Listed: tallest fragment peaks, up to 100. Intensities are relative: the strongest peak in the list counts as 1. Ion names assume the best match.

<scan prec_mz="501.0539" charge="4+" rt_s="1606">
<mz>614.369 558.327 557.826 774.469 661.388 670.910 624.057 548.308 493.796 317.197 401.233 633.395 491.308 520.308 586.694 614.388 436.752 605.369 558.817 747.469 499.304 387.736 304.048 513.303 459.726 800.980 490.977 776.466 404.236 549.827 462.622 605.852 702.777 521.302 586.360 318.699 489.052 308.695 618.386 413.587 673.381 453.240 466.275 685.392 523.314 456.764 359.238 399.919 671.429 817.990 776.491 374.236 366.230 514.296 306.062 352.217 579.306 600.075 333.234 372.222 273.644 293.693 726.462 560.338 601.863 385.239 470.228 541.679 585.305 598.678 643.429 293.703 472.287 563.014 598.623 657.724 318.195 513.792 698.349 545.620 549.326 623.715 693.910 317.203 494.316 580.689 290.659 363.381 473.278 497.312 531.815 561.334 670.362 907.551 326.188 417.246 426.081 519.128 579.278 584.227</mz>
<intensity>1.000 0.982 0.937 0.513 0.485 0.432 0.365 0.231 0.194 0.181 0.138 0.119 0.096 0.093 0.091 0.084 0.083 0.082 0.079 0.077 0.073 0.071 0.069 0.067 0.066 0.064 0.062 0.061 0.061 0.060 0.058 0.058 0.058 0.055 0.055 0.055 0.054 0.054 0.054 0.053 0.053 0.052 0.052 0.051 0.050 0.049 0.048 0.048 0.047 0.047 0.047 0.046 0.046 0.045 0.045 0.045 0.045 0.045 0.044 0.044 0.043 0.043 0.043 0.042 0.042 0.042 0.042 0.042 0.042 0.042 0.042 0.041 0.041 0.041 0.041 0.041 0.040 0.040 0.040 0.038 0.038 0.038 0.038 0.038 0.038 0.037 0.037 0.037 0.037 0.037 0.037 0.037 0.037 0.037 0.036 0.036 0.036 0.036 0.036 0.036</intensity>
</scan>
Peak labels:
359.238: y3 +RLA
493.796: y9++
557.826: y10++ +Q
372.222: y10+++
614.369: y11++ +I
670.910: y12++ +L
800.980: y14++ +FI
586.360: y15+++ +R
624.057: y16+++ +I
401.233: b3 +MIR
548.308: b4 +F
661.388: b5 +I
774.469: b6 +L
387.736: b6++
605.369: y11-H2O++
605.852: y11-NH3++
499.304: b8-H2O++
520.308: a4
633.395: a5
558.327: y10++ M+1
586.694: y15+++ M+1
Sequence: MIRFILIQNRAGKTRLA
ID confidence: 99%
Could also be: -
Monoisotopic mass: 2000.1830 Da
Precursor error: +1.8 ppm
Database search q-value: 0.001
Observed mass: 2000.186 Da
Order taken from the database: N9-T14, R15-A17

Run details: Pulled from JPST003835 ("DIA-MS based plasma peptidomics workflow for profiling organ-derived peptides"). The sample was taken from Mus musculus. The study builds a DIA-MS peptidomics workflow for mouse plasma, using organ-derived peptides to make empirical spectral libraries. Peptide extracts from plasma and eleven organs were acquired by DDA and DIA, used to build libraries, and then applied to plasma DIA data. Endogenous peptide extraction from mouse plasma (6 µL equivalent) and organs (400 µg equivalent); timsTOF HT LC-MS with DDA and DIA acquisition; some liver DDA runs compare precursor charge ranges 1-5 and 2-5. Sample details: material: hippocampus; extract: endogenous peptide extract. Sample preparation did not include digestion with a protease. The instrument used was timsTOF HT.